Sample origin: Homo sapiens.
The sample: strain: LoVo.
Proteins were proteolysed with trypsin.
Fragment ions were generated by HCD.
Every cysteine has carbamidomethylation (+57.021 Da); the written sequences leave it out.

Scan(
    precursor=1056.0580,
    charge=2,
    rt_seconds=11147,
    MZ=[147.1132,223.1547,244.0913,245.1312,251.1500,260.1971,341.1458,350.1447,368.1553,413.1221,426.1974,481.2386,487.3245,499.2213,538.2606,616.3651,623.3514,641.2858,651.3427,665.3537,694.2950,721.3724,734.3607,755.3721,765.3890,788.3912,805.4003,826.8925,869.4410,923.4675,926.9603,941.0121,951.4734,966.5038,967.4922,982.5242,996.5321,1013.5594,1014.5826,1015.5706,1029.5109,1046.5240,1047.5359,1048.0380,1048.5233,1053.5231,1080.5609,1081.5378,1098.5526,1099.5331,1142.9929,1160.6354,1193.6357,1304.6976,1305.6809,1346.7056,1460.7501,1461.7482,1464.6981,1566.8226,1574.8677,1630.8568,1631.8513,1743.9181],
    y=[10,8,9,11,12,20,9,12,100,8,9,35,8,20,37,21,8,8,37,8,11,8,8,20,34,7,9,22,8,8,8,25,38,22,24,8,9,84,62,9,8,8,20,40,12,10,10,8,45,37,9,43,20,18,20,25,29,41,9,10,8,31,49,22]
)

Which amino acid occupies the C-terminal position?
Lysine (K)

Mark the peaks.
y1 +K = 147.1132; y2 +L = 260.1971; y4 +NI = 487.3245; y5 +E = 616.3651; y9 = 1013.5594; y10 +F = 1160.6354; y11 +W = 1346.7056; y12 +N = 1460.7501; y14 +GL = 1630.8568; y15 +L = 1743.9181; y16²⁺ +H = 941.0121; b3 +TEH = 368.1553; b4 +L = 481.2386; b5 +G = 538.2606; b6 +L = 651.3427; b7 +N = 765.3890; b8 +W = 951.4734; y9-NH3 = 996.5321; y11-NH3²⁺ = 665.3537; b3-H2O = 350.1447; a6 = 623.3514; a8 = 923.4675; precursor-NH3²⁺ = 1047.5359; internal-HL-CO = 223.1547; internal-EN = 244.0913; internal-HL = 251.1500; internal-PNSVEN = 641.2858; precursor-NH3²⁺ iso1 = 1048.0380; y12 iso1 = 1461.7482; y14 iso1 = 1631.8513

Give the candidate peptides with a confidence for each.
TEHLGLNWFPNSVENILK, 90%